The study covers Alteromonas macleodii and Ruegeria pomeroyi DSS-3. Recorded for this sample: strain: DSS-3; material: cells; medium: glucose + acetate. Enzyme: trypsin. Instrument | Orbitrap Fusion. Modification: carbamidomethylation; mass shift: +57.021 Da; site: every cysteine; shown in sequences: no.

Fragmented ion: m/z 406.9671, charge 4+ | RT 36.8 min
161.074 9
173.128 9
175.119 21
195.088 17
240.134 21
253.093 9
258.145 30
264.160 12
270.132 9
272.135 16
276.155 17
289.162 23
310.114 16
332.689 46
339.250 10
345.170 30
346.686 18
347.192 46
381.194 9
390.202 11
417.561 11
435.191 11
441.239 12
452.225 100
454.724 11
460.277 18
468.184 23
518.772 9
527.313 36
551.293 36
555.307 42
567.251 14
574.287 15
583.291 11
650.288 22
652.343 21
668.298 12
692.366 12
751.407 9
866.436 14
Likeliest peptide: GMRPIHSEKELAEK - 99%
Modifications: none | Calculated monoisotopic mass: 1623.8403 Da | Precursor mass error: -0.6 ppm | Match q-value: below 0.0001 | Protein: Pyruvate carboxylase (pyc, Q5LU87) | Organism: Ruegeria pomeroyi
Labelled peaks:
| m/z | ion |
|---|---|
| 347.192 | y3 |
| 555.307 | b5 |
| 527.313 | a5 |
| 258.145 | y2-H2O |
| 345.170 | b3 |
| 460.277 | y4 |
| 346.686 | b6 2+ |
| 276.155 | y2 |
| 574.287 | b10-H2O 2+ |
| 692.366 | b6 |
| 390.202 | b7 2+ |
| 454.724 | b8 2+ |
| 583.291 | b10 2+ |
| 381.194 | b7-H2O 2+ |
| 161.074 | a2 |
| 518.772 | b9 2+ |
Probable second peptide in the scan: SAGHDVTVYNR, charge 3, m/z 406.87; its peaks: y1 175.119, y2 289.162, y3 452.225, b5 468.184, y4 551.293, b6 567.251, y5 652.343, b7 668.298, y6 751.407, y7 866.436